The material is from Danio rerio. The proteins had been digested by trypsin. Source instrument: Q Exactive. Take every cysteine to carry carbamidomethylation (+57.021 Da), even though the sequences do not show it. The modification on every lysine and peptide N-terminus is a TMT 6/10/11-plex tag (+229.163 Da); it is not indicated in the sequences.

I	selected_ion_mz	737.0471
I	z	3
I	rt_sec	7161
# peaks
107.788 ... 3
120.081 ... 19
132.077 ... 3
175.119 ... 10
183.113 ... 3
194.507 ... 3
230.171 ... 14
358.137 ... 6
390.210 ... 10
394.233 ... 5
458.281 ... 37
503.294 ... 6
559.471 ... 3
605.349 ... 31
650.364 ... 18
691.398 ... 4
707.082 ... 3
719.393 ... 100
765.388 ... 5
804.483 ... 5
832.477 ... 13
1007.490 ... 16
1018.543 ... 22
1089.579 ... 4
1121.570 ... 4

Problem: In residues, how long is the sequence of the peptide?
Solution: It contains 17 residues.

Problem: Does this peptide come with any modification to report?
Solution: No, nothing to report.

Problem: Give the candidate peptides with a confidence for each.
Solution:
  LDFNLADAINQDFLNTR - 99%

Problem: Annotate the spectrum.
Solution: 175.119 = y1, 390.210 = y3, 503.294 = y4, 650.364 = y5, 765.388 = y6, 1007.490 = y8, 458.281 = b2, 605.349 = b3, 719.393 = b4, 832.477 = b5, 1018.543 = b7, 1089.579 = b8, 691.398 = a4, 804.483 = a5, 358.137 = internal NQD, 120.081 = imm. F, 230.171 = whole tag

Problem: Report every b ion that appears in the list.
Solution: b2, b3, b4, b5, b7 and b8.

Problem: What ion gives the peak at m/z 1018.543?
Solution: The signal at m/z 1018.543 corresponds to b7, namely the first 7 residues (LDFNLAD), charge 1+.

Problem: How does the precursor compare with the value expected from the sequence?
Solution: The calculated m/z is 737.0532, so the error is -8.3 ppm.

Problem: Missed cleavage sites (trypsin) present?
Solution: No missed sites.